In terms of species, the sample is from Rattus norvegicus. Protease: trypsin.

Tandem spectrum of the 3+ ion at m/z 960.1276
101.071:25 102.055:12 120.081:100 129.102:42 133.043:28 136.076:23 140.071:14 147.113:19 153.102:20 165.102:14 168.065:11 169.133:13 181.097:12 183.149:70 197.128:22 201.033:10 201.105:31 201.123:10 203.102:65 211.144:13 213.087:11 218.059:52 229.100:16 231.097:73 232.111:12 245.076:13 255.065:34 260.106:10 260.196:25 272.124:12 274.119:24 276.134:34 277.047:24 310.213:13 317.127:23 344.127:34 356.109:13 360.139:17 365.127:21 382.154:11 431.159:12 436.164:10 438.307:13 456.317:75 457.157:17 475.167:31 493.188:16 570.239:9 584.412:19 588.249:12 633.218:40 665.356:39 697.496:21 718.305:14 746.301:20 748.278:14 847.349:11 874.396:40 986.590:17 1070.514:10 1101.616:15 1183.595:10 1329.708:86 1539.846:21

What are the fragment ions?
101.07: Q immonium | 102.06: E immonium | 120.08: F immonium | 129.10: y1-H2O | 133.04: C(cam) immonium | 147.11: y1 | 169.13: PV-CO internal | 183.15: PI-CO internal | 197.13: PV internal | 201.11: PM-CO internal | 203.10: a2 | 211.14: PI internal | 213.09: b2-H2O | 218.06: GC[Carbamidomethyl] internal | 229.10: PM internal | 231.10: b2 | 232.11: C[Carbamidomethyl]V-CO internal | 245.08: ED internal | 260.11: C[Carbamidomethyl]V internal | 260.20: y2 | 274.12: LC[Carbamidomethyl] internal | 276.13: FQ internal | 310.21: PVL internal | 317.13: C[Carbamidomethyl]VG internal | 344.13: PMD internal | 360.14: b3 | 365.13: GC[Carbamidomethyl]F internal | 431.16: PMDS internal | 436.16: C[Carbamidomethyl]FQ internal | 438.31: y4-H2O | 456.32: y4 | 457.16: b4-H2O | 475.17: b4 | 493.19: GC[Carbamidomethyl]FQ internal | 570.24: b5-H2O | 584.41: y5 | 588.25: b5 | 633.22: PMDSSD internal | 665.36: y12++ | 697.50: y6 | 748.28: b6 | 847.35: b7 | 986.59: y9 | 1101.62: y10 | 1329.71: y12 | 1539.85: y14

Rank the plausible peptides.
#1 TEEDLC[Carbamidomethyl]VGC[Carbamidomethyl]FQPIPMDSSDLKPVLK (confidence 99%)